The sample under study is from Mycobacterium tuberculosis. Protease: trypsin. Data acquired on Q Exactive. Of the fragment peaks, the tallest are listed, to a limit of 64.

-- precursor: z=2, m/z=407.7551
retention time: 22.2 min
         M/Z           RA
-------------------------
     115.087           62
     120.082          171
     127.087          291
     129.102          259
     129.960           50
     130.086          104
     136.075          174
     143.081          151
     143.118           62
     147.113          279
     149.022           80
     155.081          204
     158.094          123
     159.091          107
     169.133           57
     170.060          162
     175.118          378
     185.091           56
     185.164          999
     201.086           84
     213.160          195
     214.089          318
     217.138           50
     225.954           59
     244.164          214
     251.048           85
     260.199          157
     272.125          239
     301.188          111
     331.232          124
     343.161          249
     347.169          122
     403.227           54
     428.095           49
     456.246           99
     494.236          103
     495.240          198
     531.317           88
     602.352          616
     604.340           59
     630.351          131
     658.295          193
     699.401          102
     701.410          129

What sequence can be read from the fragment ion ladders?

Neutral mass 813.496 Da (precursor m/z 407.7551, 2+).

The y ladder begins at 19.018 (water plus a proton) and is read from the C-terminus:
y1 147.113: +128.095 = K
y2 260.199: +113.086 = L/I
y3 331.232: +71.033 = A
y5 531.317: +200.085 = a mass that would fit A + E
y6 602.352: +71.035 = A
y7 701.410: +99.058 = V
What remains between the final y ion and the whole peptide (MH+)? 113.09 = L/I

These singly charged ions give only part of the sequence: LVA[gap 200.085]ALK. Read L as L or I.

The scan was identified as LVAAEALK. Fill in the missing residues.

200.085 Da is AE, whose residues add up to 200.080.
Calculated mass 813.496 Da; observed 813.496 Da.

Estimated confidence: high, 99%
Assignments:
y1 147.113
y2 260.199
y3 331.232
y5 531.317
y6 602.352
y7 701.410
b2 213.160
y1-18 129.102
y1-17 130.086
a2 185.164
int(AAE) 272.125
int(AAEA) 343.161